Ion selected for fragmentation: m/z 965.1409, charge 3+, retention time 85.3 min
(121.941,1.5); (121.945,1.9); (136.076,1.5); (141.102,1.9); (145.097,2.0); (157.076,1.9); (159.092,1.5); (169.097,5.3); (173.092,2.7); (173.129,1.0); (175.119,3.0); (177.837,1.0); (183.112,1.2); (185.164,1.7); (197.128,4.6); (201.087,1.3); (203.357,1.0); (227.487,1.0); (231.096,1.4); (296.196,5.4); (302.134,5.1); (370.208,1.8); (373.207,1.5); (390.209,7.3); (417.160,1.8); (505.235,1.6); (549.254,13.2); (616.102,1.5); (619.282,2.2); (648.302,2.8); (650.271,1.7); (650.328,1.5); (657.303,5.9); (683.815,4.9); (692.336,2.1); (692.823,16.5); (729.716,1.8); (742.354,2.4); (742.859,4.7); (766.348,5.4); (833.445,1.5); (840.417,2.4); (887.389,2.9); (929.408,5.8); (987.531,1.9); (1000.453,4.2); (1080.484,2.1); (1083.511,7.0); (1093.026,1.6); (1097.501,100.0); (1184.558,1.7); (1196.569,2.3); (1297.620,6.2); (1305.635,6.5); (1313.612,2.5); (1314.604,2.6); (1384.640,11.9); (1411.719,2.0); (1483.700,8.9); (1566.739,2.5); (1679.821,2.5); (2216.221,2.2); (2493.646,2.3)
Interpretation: TAEDYLGHPVTEAVITVPAYFNDSQR
Certainty: confident
Calculated mass: 2892.3930 Da | Mass error: +2.7 ppm | Intensity explained: 82% | From protein: Chaperone protein DnaK (dnaK, A0A2K8UEL3) | Measured neutral mass: 2892.401 Da
Fragment assignments: imm(Y) at 136.076 | internal PA-28 at 141.102 | a2 at 145.097 | internal PA at 169.097 | b2 at 173.092 | y1 at 175.119 | internal PV at 197.128 | internal AE at 201.087 | internal TE at 231.096 | b3 at 302.134 | y3 at 390.209 | b4 at 417.160 | y4 at 505.235 | y9^2 at 549.254 | y5 at 619.282 | b12-18^2 at 648.302 | b12^2 at 657.303 | b13-18^2 at 683.815 | b13^2 at 692.823 | b14^2 at 742.354 | y6 at 766.348 | b16-18^2 at 840.417 | b8 at 887.389 | y7 at 929.408 | y8 at 1000.453 | y9-17 at 1080.484 | b10 at 1083.511 | y9 at 1097.501 | b11 at 1184.558 | y10 at 1196.569 | y11 at 1297.620 | b12 at 1313.612 | b12 iso1 at 1314.604 | b13 at 1384.640 | b14 at 1483.700 | b16-18 at 1679.821

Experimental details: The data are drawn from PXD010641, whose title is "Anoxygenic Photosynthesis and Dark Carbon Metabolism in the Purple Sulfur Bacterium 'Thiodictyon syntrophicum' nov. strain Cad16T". The sample originates from Candidatus Thiodictyon syntrophicum str. Cad16. Cell pellets lysed in sodium deoxycholate, sonicated, digested with iST kit; nanoLC C18 column, Q Exactive DDA, label-free quantification with MaxQuant. Recorded for this sample: strain: Cad16T; genome: GCA_002813775.1; material: cells from in situ dialysis bag culture; medium: autotrophic Pfennig's medium II; setting: Lake Cadagno chemocline, in situ. For digestion, trypsin was used. How were the spectra acquired? On Q Exactive, using HCD.